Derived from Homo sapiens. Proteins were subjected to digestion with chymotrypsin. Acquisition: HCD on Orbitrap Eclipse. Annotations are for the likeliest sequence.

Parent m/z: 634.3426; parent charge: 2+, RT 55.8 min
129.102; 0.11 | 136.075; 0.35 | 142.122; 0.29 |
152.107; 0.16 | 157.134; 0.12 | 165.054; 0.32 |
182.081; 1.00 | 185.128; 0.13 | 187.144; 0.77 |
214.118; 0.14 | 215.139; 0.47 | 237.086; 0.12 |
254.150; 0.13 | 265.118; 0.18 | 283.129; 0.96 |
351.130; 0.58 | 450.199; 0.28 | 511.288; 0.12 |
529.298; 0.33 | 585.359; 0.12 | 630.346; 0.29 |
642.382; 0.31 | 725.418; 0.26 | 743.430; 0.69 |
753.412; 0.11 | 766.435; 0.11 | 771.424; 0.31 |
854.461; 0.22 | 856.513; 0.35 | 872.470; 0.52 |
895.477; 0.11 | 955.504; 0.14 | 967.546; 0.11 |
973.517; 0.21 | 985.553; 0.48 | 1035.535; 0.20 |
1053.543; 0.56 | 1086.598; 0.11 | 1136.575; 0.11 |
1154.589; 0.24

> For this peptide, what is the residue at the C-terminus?
That is tyrosine (Y).

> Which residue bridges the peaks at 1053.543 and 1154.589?
gap=101.046; residue=threonine (T); residue mass=101.048

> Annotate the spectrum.
y1 at 182.081; y2 at 283.129; y6 at 766.435; y7 at 895.477; y9 at 1053.543; y10 at 1154.589; b2 at 215.139; b6 at 630.346; b7 at 743.430; b8 at 856.513; b9 at 985.553; b10 at 1086.598; y2-H2O at 265.118; y9-H2O at 1035.535; y10-H2O at 1136.575; b3-H2O at 254.150; b7-H2O at 725.418; b9-H2O at 967.546; a2 at 187.144; imm. Y at 136.075

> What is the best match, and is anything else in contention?
LTGTEKLIETY (confident, 99%)

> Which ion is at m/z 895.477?
The peak at m/z 895.477 is assigned to y7, which represents the last 7 residues (EKLIETY), charge 1+.

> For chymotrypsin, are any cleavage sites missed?
The chain stayed uncut after L1 and L7, which makes 2.

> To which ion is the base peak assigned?
At m/z 182.081: y1, corresponding to the last residue (Y), charge 1+.

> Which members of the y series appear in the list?
y1, y2, y6, y7, y9 and y10.